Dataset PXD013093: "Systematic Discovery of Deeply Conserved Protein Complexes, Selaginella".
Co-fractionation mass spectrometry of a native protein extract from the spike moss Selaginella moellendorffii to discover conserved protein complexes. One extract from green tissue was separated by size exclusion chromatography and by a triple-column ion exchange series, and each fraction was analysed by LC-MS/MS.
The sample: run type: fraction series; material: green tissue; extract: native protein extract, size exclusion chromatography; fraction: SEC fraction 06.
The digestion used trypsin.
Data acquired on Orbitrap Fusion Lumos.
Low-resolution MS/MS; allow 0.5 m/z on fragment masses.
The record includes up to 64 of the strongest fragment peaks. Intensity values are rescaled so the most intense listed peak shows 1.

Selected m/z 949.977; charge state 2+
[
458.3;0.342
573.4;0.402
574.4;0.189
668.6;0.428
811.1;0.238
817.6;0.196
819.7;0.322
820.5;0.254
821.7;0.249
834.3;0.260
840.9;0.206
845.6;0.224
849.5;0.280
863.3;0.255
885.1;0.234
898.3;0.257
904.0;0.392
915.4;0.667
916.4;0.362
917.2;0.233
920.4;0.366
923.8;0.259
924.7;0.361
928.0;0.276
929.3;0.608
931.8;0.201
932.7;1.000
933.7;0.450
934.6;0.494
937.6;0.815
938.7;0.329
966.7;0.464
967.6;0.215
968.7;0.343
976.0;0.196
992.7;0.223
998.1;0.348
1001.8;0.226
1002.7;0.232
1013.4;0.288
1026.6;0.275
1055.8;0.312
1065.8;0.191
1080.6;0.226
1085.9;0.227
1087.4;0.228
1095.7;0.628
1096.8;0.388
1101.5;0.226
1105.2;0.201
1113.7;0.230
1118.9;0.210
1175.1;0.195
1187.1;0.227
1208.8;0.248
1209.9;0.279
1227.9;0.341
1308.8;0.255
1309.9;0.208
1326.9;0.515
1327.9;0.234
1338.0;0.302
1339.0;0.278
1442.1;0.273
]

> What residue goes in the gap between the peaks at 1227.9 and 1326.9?
Gap 99.0: valine (V), residue mass 99.1.

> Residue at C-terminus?
It is lysine (K).

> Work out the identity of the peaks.
y4	458.3
y5	573.4
y7	819.7
y8	966.7
y9	1095.7
y10	1208.8
y11	1338.0
b9	1080.6
b10	1227.9
b11	1326.9
b10-H2O	1209.9
b11-H2O	1308.8
y5 13C	574.4
y8 13C	967.6
y9 13C	1096.8
b11-H2O 13C	1309.9
b11 13C	1327.9
y11 13C	1339.0

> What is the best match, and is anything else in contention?
EFTLAEIEFFVDPVDK
Probability: 99%